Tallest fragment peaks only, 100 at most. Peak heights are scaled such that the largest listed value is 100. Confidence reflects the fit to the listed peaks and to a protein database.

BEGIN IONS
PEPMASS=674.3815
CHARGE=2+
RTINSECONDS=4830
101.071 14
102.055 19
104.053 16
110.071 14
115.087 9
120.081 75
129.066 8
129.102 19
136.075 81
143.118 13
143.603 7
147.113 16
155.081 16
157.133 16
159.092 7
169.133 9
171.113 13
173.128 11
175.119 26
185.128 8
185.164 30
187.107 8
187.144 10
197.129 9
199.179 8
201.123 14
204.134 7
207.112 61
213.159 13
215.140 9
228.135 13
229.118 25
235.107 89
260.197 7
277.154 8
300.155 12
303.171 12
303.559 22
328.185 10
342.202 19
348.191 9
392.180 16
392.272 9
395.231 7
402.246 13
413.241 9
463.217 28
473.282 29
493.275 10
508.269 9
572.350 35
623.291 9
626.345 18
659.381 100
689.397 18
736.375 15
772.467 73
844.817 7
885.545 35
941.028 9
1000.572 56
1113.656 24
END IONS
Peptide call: YAIDLLSVALNR - strong
Calculated mass: 1346.7558 Da
Error: -5.5 ppm
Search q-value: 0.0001
Source protein: 3-keto-steroid reductase/17-beta-hydroxysteroid dehydrogenase 7 (HSD17B7, A4FUD2)
Position in protein: 198-209
Measured neutral mass: 1346.748 Da
Ions assigned:
y1 +R	175.12
y3 +LN	402.25
y4 +A	473.28
y5 +V	572.35
y6 +S	659.38
y7 +L	772.47
y8 +L	885.55
y9 +D	1000.57
y10 +I	1113.66
b2 +YA	235.11
b3 +I	348.19
b4 +D	463.22
b6 +LL	689.40
a2	207.11
internal VA-CO	143.12
internal AI-CO	157.13
internal VA	171.11
internal LS-CO	173.13
internal AI	185.13
internal SV	187.11
internal LS	201.12
internal LN	228.14
internal ID	229.12
internal AID	300.16
internal IDL	342.20
internal AIDL	413.24
Y immonium	136.08

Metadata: The sample material stems from Bos taurus. Sample details: strain: German Holstein; material: kidney cortex and medulla; medium: total mixed ration, 15% crude protein. Digestion protease: trypsin. Measured on Q Exactive HF.